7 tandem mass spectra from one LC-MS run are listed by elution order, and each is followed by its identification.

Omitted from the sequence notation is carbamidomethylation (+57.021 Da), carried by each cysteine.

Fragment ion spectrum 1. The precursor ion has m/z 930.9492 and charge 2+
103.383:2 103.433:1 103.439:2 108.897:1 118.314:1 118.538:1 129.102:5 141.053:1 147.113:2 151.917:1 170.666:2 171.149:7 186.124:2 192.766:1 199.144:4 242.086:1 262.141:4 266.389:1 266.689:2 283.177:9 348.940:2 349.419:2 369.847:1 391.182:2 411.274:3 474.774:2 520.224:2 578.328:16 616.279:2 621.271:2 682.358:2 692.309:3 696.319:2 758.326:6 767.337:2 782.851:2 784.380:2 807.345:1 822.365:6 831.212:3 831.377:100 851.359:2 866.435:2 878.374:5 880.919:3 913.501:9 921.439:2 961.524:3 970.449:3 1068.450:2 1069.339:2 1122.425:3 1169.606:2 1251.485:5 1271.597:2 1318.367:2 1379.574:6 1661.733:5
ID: VVPGKKEEDADATEEDK at M+1 (prob. 0.99)
Annotation:
103.383 2 ?
103.433 1 ?
103.439 2 ?
108.897 1 ?
118.314 1 ?
118.538 1 ?
129.102 5 y1-H2O
141.053 1 ?
147.113 2 y1
151.917 1 ?
170.666 2 ?
171.149 7 a2
186.124 2 int GK
192.766 1 ?
199.144 4 b2
242.086 1 ?
262.141 4 y2
266.389 1 ?
266.689 2 ?
283.177 9 int PGK
348.940 2 ?
349.419 2 ?
369.847 1 ?
391.182 2 y3
411.274 3 int PGKK
474.774 2 ?
520.224 2 y4
578.328 16 ?
616.279 2 ?
621.271 2 y5
682.358 2 ?
692.309 3 y6
696.319 2 ?
758.326 6 ?
767.337 2 ?
782.851 2 y14^2
784.380 2 ?
807.345 1 ?
822.365 6 y15-H2O^2
831.212 3 ?
831.377 100 y15^2
851.359 2 ?
866.435 2 ?
878.374 5 y8
880.919 3 y16^2
913.501 9 ?
921.439 2 p-H2O^2
961.524 3 ?
970.449 3 ?
1068.450 2 ?
1069.339 2 ?
1122.425 3 ?
1169.606 2 ?
1251.485 5 y11
1271.597 2 ?
1318.367 2 ?
1379.574 6 y12
1661.733 5 y15

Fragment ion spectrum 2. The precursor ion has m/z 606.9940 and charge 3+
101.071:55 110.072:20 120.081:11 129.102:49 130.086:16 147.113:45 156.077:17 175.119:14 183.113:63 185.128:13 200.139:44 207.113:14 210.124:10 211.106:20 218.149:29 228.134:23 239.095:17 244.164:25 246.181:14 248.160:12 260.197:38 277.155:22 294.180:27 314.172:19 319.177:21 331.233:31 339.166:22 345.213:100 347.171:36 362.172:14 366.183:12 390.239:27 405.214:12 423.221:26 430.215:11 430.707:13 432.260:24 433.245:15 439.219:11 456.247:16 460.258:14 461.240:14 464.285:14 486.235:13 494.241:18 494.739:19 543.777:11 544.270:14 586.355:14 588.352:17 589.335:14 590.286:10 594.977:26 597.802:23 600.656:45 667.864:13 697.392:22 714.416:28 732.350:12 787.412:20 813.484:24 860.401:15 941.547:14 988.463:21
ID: QVQQHQQQVQLQPTK at M+1 (prob. 0.99)
Annotation:
101.071 55 a1
110.072 20 immonium H
120.081 11 ?
129.102 49 y1-H2O
130.086 16 y1-NH3
147.113 45 y1
156.077 17 ?
175.119 14 ?
183.113 63 ?
185.128 13 ?
200.139 44 a2
207.113 14 ?
210.124 10 b2-H2O
211.106 20 b2-NH3
218.149 29 ?
228.134 23 b2
239.095 17 ?
244.164 25 ?
246.181 14 ?
248.160 12 y2
260.197 38 ?
277.155 22 ?
294.180 27 ?
314.172 19 ?
319.177 21 ?
331.233 31 ?
339.166 22 b3-NH3
345.213 100 y3
347.171 36 ?
362.172 14 ?
366.183 12 b6-H2O^2
390.239 27 ?
405.214 12 ?
423.221 26 ?
430.215 11 b7-H2O^2
430.707 13 b7-NH3^2
432.260 24 ?
433.245 15 ?
439.219 11 b7^2
456.247 16 y4-NH3
460.258 14 ?
461.240 14 ?
464.285 14 ?
486.235 13 ?
494.241 18 b8-H2O^2
494.739 19 b8-NH3^2
543.777 11 b9-H2O^2
544.270 14 b9-NH3^2
586.355 14 y5
588.352 17 ?
589.335 14 ?
590.286 10 ?
594.977 26 ?
597.802 23 ?
600.656 45 p-H2O^3
667.864 13 y11^2
697.392 22 y6-NH3
714.416 28 y6
732.350 12 b6-NH3
787.412 20 y13-NH3^2
813.484 24 y7
860.401 15 b7-NH3
941.547 14 y8
988.463 21 b8-NH3

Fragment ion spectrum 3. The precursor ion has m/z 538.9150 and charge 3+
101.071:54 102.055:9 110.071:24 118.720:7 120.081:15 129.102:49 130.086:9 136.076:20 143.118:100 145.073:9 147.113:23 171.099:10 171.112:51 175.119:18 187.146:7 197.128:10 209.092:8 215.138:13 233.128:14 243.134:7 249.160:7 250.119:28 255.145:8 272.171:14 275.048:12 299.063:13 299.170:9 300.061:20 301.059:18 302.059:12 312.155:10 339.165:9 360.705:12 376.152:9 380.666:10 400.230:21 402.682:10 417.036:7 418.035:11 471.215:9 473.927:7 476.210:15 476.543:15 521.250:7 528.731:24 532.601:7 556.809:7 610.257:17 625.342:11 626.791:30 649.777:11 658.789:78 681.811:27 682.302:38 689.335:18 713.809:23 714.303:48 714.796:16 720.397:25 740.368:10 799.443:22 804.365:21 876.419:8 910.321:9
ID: AVQPYDHN[+0.9840]GNVM[+15.9949]PR (prob. 0.98)
Annotation:
101.071 54 immonium Q
102.055 9 ?
110.071 24 immonium H
118.720 7 ?
120.081 15 ?
129.102 49 ?
130.086 9 ?
136.076 20 immonium Y
143.118 100 a2
145.073 9 ?
147.113 23 ?
171.099 10 ?
171.112 51 b2
175.119 18 y1
187.146 7 ?
197.128 10 ?
209.092 8 ?
215.138 13 ?
233.128 14 ?
243.134 7 ?
249.160 7 ?
250.119 28 ?
255.145 8 y2-NH3
272.171 14 y2
275.048 12 ?
299.063 13 ?
299.170 9 b3
300.061 20 ?
301.059 18 ?
302.059 12 ?
312.155 10 ?
339.165 9 ?
360.705 12 ?
376.152 9 int PYD
380.666 10 ?
400.230 21 ?
402.682 10 y7^2
417.036 7 ?
418.035 11 ?
471.215 9 y8^2
473.927 7 ?
476.210 15 ?
476.543 15 ?
521.250 7 ?
528.731 24 y9^2
532.601 7 ?
556.809 7 ?
610.257 17 y10^2
625.342 11 y6-CH4SO
626.791 30 y11-CH4SO^2
649.777 11 y11-H2O^2
658.789 78 y11^2
681.811 27 ?
682.302 38 ?
689.335 18 y6
713.809 23 y12-H2O^2
714.303 48 y12-NH3^2
714.796 16 ?
720.397 25 ?
740.368 10 y7-CH4SO
799.443 22 ?
804.365 21 y7
876.419 8 ?
910.321 9 ?

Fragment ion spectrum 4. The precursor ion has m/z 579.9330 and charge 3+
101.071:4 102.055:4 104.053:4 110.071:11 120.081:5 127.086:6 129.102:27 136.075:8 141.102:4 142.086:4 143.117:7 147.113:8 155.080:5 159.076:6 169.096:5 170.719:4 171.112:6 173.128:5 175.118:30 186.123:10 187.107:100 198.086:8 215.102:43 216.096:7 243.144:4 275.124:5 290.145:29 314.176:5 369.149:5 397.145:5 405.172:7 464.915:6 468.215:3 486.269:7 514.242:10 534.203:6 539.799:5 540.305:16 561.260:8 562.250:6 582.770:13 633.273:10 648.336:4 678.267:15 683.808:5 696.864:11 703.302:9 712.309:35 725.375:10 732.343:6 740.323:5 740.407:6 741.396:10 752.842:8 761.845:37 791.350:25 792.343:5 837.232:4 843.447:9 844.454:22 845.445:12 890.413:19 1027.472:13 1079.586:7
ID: DVVGSDHHVLSADDDR at M+1 (prob. 0.99)
Annotation:
101.071 4 ?
102.055 4 ?
104.053 4 ?
110.071 11 immonium H
120.081 5 ?
127.086 6 ?
129.102 27 ?
136.075 8 ?
141.102 4 ?
142.086 4 ?
143.117 7 ?
147.113 8 ?
155.080 5 ?
159.076 6 int SA
169.096 5 ?
170.719 4 ?
171.112 6 ?
173.128 5 ?
175.118 30 y1
186.123 10 ?
187.107 100 a2
198.086 8 ?
215.102 43 b2
216.096 7 ?
243.144 4 ?
275.124 5 int HH
290.145 29 y2
314.176 5 ?
369.149 5 ?
397.145 5 int GSDH
405.172 7 y3
464.915 6 ?
468.215 3 ?
486.269 7 ?
514.242 10 y9^2
534.203 6 ?
539.799 5 ?
540.305 16 ?
561.260 8 ?
562.250 6 ?
582.770 13 y10^2
633.273 10 ?
648.336 4 ?
678.267 15 y6
683.808 5 y12^2
696.864 11 ?
703.302 9 y13-H2O^2
712.309 35 y13^2
725.375 10 ?
732.343 6 ?
740.323 5 ?
740.407 6 ?
741.396 10 ?
752.842 8 y14-H2O^2
761.845 37 y14^2
791.350 25 y7
792.343 5 ?
837.232 4 ?
843.447 9 ?
844.454 22 ?
845.445 12 ?
890.413 19 y8
1027.472 13 y9
1079.586 7 ?

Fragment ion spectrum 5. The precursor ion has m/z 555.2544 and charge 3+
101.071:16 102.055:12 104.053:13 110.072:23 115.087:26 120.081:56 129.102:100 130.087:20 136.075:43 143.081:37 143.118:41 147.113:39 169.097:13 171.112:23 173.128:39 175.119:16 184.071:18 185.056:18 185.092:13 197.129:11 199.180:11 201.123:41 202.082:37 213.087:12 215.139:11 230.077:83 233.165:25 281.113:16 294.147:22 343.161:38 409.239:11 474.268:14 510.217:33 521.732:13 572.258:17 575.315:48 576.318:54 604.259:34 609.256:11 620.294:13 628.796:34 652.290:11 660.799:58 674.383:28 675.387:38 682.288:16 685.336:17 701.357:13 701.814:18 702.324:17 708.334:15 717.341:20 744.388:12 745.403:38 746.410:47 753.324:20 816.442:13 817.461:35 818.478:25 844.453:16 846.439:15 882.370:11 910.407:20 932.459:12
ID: NDILTSHEAGEAMM[+15.9949]K at M+1 (prob. 0.90); NDILTSHEAGEAM[+15.9949]MK at M+1 (prob. 0.10)
The site of the modification is ambiguous.
Annotation (top candidate):
101.071 16 ?
102.055 12 immonium E
104.053 13 immonium M
110.072 23 immonium H
115.087 26 ?
120.081 56 ?
129.102 100 y1-H2O
130.087 20 y1-NH3
136.075 43 ?
143.081 37 ?
143.118 41 ?
147.113 39 y1
169.097 13 ?
171.112 23 ?
173.128 39 ?
175.119 16 ?
184.071 18 ?
185.056 18 ?
185.092 13 ?
197.129 11 ?
199.180 11 ?
201.123 41 ?
202.082 37 a2
213.087 12 ?
215.139 11 ?
230.077 83 b2
233.165 25 ?
281.113 16 ?
294.147 22 y2
343.161 38 b3
409.239 11 ?
474.268 14 ?
510.217 33 y9^2
521.732 13 ?
572.258 17 y11-CH4SO^2
575.315 48 ?
576.318 54 ?
604.259 34 y11^2
609.256 11 ?
620.294 13 ?
628.796 34 y12-CH4SO^2
652.290 11 y12-NH3^2
660.799 58 y12^2
674.383 28 ?
675.387 38 ?
682.288 16 y6
685.336 17 ?
701.357 13 ?
701.814 18 ?
702.324 17 ?
708.334 15 y13-H2O^2
717.341 20 y13^2
744.388 12 ?
745.403 38 ?
746.410 47 ?
753.324 20 y7
816.442 13 ?
817.461 35 ?
818.478 25 ?
844.453 16 ?
846.439 15 ?
882.370 11 y8
910.407 20 ?
932.459 12 ?

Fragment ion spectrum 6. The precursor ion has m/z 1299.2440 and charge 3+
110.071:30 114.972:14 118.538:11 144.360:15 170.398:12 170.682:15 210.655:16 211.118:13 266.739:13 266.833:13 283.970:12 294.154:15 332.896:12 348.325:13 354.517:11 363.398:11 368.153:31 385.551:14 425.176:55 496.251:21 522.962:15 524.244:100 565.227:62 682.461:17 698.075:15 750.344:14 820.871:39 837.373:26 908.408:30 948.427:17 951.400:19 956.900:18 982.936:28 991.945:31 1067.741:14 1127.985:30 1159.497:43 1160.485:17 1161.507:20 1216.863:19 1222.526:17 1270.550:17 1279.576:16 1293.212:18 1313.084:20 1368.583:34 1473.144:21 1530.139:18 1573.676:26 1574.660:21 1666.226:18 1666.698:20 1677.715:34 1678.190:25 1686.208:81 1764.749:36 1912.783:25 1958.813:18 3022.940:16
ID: TEHGVPSQDAHPQQQPSASPNGASTDYAQASGKPSSSGM at M+1 (prob. 0.90)
Annotation:
110.071 30 immonium H
114.972 14 ?
118.538 11 ?
144.360 15 ?
170.398 12 ?
170.682 15 ?
210.655 16 ?
211.118 13 ?
266.739 13 ?
266.833 13 ?
283.970 12 ?
294.154 15 int HGV
332.896 12 ?
348.325 13 ?
354.517 11 ?
363.398 11 ?
368.153 31 b3
385.551 14 ?
425.176 55 b4
496.251 21 a5
522.962 15 ?
524.244 100 b5
565.227 62 y6
682.461 17 ?
698.075 15 ?
750.344 14 y8
820.871 39 b15^2
837.373 26 y9
908.408 30 y10
948.427 17 b18^2
951.400 19 b9
956.900 18 y20^2
982.936 28 b19-H2O^2
991.945 31 b19^2
1067.741 14 ?
1127.985 30 y24^2
1159.497 43 b11
1160.485 17 ?
1161.507 20 b23^2
1216.863 19 ?
1222.526 17 ?
1270.550 17 y13
1279.576 16 ?
1293.212 18 p-NH3^3
1313.084 20 b26^2
1368.583 34 y14-NH3
1473.144 21 ?
1530.139 18 y31^2
1573.676 26 y16
1574.660 21 ?
1666.226 18 ?
1666.698 20 ?
1677.715 34 y34-NH3^2
1678.190 25 ?
1686.208 81 y34^2
1764.749 36 ?
1912.783 25 y20
1958.813 18 ?
3022.940 16 ?

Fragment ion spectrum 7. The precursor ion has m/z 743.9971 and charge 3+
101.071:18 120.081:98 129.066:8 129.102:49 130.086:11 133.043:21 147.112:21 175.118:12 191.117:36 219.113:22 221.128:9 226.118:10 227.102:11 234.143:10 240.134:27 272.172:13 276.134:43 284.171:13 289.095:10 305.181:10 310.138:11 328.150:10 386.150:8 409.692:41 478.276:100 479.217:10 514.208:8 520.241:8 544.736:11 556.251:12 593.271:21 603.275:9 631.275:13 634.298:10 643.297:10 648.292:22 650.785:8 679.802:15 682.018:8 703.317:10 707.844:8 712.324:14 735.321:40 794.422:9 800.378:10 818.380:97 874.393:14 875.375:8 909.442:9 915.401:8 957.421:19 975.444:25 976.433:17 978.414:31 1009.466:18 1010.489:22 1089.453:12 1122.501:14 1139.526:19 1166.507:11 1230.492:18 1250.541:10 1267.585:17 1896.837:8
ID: KFEDQPETFQCPQCQASK at M+2 (prob. 0.98)
Annotation:
101.071 18 immonium Q
120.081 98 immonium F
129.066 8 ?
129.102 49 y1-H2O
130.086 11 y1-NH3
133.043 21 immonium C(cam)
147.112 21 y1
175.118 12 ?
191.117 36 ?
219.113 22 ?
221.128 9 ?
226.118 10 int QP
227.102 11 int PE
234.143 10 y2
240.134 27 ?
272.172 13 ?
276.134 43 int FQ
284.171 13 ?
289.095 10 int QC
305.181 10 y3
310.138 11 int PET-H2O
328.150 10 int PET
386.150 8 int QCP
409.692 41 y7^2
478.276 100 ?
479.217 10 b8-H2O^2
514.208 8 int QCPQ
520.241 8 b4
544.736 11 y9-H2O^2
556.251 12 ?
593.271 21 y5
603.275 9 int PETFQ
631.275 13 b5-NH3
634.298 10 ?
643.297 10 ?
648.292 22 b5
650.785 8 ?
679.802 15 ?
682.018 8 ?
703.317 10 y6-H2O
707.844 8 ?
712.324 14 ?
735.321 40 ?
794.422 9 ?
800.378 10 y7-H2O
818.380 97 y7
874.393 14 b7
875.375 8 ?
909.442 9 ?
915.401 8 ?
957.421 19 b8-H2O
975.444 25 b8
976.433 17 ?
978.414 31 y8
1009.466 18 ?
1010.489 22 ?
1089.453 12 y9-NH3
1122.501 14 b9
1139.526 19 ?
1166.507 11 ?
1230.492 18 ?
1250.541 10 ?
1267.585 17 ?
1896.837 8 ?

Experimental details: Sample origin: Marchantia polymorpha. Experimental condition: run type: fraction series; material: thallus with rhizoids; pooled conditions: Tak-1, Tak-2, Mpfer-1, Mpmri-1; extract: strong cation exchange fractionation; fraction: SCX fraction 7. The peptides come from proteins digested with trypsin. These are HCD spectra acquired on Q Exactive Plus.